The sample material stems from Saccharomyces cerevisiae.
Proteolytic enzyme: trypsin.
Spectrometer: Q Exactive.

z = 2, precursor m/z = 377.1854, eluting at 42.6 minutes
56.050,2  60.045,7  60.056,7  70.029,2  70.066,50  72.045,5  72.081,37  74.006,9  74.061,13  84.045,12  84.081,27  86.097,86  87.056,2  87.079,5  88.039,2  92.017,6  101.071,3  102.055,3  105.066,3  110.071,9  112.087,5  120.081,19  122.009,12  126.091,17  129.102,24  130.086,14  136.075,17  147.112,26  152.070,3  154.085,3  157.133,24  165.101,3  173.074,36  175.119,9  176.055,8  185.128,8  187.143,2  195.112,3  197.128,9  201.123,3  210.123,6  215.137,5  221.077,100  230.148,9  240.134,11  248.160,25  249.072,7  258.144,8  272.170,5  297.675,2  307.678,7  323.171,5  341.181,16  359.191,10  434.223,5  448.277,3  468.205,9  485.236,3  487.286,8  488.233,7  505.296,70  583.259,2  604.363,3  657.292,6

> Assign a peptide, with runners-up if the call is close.
  C[Methylthio]VGSLTK, confident

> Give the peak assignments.
147.11 = y1 +K; 248.16 = y2 +T; 448.28 = y4 +SL; 505.30 = y5 +G; 604.36 = y6 +V; 249.07 = b2 +C[Methylthio]V; 129.10 = y1-H2O; 130.09 = y1-NH3; 230.15 = y2-H2O; 487.29 = y5-H2O; 122.01 = a1; 221.08 = a2; 187.14 = internal LT-CO; 197.13 = internal LT-H2O; 201.12 = internal SL; 215.14 = internal LT; 240.13 = internal GSL-H2O; 258.14 = internal GSL; 359.19 = internal GSLT; 60.05 = imm(S); 72.08 = imm(V); 74.06 = imm(T); 84.08 = imm(K-NH3); 86.10 = imm(L/I)

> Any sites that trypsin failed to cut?
None were missed.

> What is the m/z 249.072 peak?
m/z: 249.072 | Ion: b2 | Description: the first 2 residues (CV), charge 1+

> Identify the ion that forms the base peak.
mz=221.077; ion=a2; description=the first 2 residues (CV), charge 1+, minus CO

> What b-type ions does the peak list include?
b2.